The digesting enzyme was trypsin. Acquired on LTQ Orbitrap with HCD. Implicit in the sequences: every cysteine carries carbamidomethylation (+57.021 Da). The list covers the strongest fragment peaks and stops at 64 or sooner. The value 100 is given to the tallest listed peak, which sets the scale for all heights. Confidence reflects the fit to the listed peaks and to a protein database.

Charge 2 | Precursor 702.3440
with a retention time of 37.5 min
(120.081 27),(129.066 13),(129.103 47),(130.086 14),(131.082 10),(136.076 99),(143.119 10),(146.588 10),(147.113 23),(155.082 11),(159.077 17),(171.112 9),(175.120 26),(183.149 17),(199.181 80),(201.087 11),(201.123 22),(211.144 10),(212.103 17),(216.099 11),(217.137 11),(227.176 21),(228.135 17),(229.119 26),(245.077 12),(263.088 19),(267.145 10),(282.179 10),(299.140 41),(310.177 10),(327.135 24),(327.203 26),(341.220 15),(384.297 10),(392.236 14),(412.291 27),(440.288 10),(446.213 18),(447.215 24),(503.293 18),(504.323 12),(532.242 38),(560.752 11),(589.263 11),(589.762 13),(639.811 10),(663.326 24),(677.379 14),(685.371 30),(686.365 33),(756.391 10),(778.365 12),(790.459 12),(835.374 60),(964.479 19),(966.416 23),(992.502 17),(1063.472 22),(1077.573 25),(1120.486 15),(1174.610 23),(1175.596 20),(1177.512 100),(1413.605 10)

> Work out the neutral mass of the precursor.
Computed: 1402.673 Da. Method: (m/z − 1.00728) × 2.

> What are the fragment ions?
175.120 y1 | 503.293 y5 | 663.326 y6 | 778.365 y7 | 835.374 y8 | 966.416 y9 | 1063.472 y10 | 532.242 y10^2 | 1120.486 y11 | 560.752 y11^2 | 1177.512 y12 | 589.263 y12^2 | 227.176 b2 | 341.220 b4 | 199.181 a2 | 212.103 GGP internal | 228.135 IGG internal | 589.762 y12^2 M+1

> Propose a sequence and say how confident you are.
IIGGPMGDCGLTGR 0.99

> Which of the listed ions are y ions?
y1, y5, y6, y7, y8, y9, y10, y11 and y12.

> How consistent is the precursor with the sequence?
The computed m/z is 702.3421; the error is therefore +2.7 ppm.

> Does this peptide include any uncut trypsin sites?
No missed cleavages.

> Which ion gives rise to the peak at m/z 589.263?
The signal at m/z 589.263 corresponds to y12^2, namely the last 12 residues (GGPMGDCGLTGR), charge 2+.